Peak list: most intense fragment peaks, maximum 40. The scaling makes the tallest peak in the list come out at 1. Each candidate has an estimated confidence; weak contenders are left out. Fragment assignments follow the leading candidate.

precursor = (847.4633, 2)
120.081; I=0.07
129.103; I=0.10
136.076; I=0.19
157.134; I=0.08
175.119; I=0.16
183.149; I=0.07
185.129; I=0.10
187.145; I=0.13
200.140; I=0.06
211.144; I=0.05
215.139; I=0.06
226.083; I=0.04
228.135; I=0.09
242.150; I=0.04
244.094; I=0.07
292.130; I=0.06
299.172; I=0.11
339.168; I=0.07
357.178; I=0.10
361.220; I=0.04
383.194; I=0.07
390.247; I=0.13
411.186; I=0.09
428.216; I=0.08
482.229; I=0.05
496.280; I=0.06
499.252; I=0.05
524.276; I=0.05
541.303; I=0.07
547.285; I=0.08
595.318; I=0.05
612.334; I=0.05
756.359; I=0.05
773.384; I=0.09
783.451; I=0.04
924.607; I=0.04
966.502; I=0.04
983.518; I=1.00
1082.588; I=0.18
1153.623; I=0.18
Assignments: 175.119 [y1 +R] | 361.220 [y3 +SV] | 547.285 [y5 +GE] | 773.384 [y7 +PE] | 983.518 [y9 +PL] | 1082.588 [y10 +V] | 1153.623 [y11 +A] | 185.129 [b2 +AL] | 428.216 [b4 +EN] | 541.303 [b5 +L] | 612.334 [b6 +A] | 756.359 [y7-NH3] | 411.186 [b4-NH3] | 524.276 [b5-NH3] | 157.134 [a2] | 183.149 [PL-CO internal] | 200.140 [NL-CO internal] | 211.144 [PL internal] | 226.083 [EN-H2O internal] | 228.135 [NL internal] | 244.094 [EN internal] | 299.172 [NLA internal] | 339.168 [LEN-H2O internal] | 357.178 [LEN internal]
Potential peptides:
#1 ALENLAVPLPEGESVR 0.99
PTMs: none
Calculated monoisotopic mass: 1692.9046 Da
Error: +4.4 ppm
Explained intensity: 71%
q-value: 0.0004
Order not shown by the fragments: A1-L2, E3-N4, P8-L9, P10-E11, G12-E13, S14-V15

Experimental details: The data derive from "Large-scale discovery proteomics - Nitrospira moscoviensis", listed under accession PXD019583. The sample was obtained from Nitrospira moscoviensis. Sample details: strain: M-1; genome: NZ_CP011801.1; material: cells; medium: NOB mineral salts medium with nitrite; setting: membrane bioreactor, steady state; extract: membrane protein fraction (DDM solubilised). Protease used: trypsin. Instrument of acquisition: Q Exactive.